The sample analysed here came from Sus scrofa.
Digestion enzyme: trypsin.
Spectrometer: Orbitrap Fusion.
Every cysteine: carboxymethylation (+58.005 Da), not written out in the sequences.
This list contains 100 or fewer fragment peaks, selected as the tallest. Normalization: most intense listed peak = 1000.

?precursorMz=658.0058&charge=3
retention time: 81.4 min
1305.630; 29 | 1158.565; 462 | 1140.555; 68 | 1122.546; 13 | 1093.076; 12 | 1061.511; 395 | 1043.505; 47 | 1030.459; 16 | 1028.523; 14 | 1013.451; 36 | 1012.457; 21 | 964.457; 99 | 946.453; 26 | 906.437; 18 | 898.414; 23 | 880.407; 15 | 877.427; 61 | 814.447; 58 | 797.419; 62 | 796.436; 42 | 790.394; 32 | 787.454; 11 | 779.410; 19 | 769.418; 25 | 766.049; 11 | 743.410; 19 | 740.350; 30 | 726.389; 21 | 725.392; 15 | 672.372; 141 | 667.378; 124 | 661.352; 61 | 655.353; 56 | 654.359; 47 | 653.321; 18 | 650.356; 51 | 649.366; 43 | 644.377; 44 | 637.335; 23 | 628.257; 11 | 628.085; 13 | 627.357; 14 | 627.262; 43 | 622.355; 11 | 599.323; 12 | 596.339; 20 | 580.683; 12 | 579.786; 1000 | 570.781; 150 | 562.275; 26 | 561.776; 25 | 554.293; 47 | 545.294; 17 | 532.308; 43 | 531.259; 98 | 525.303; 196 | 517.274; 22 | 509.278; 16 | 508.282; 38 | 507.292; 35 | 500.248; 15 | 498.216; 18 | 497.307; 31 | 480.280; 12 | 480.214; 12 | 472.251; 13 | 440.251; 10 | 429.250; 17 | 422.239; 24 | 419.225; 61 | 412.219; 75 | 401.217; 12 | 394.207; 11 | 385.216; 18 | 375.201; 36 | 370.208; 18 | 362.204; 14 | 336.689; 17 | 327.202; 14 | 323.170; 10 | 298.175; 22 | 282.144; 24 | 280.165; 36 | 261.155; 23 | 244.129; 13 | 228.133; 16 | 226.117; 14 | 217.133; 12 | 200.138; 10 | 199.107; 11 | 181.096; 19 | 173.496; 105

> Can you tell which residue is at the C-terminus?
Lysine, written K.

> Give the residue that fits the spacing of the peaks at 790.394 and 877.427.
The residue mass of serine (S) is 87.032, which matches the gap of 87.033.

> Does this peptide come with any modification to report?
None to report.

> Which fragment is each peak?
181.096	int(PT-H2O)
199.107	int(PT)
200.138	int(NL-CO)
228.133	int(NL)
244.129	y2-NH3
261.155	y2
280.165	int(PTV-H2O)
282.144	int(PPS)
298.175	int(PTV)
323.170	b4-H2O
327.202	int(VNL)
362.204	y3
375.201	int(NLF)
401.217	y4-H2O
412.219	int(PTVN)
419.225	y4
422.239	b5-H2O
440.251	b5
498.216	int(PPSSE)
525.303	int(PTVNL)
531.259	y10++
532.308	y5
554.293	b6
570.781	y11-H2O++
579.786	y11++
627.262	int(PPSSEE)
649.366	b7-H2O
650.356	b7-NH3
653.321	y12++
661.352	y6
667.378	b7
672.372	int(PTVNLF)
790.394	y7
796.436	b8-H2O
797.419	b8-NH3
814.447	b8
877.427	y8
946.453	y9-H2O
964.457	y9
1043.505	y10-H2O
1061.511	y10
1140.555	y11-H2O
1158.565	y11
1305.630	y12

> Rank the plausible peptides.
1) AAPTVNLFPPSSEELGTNK - confident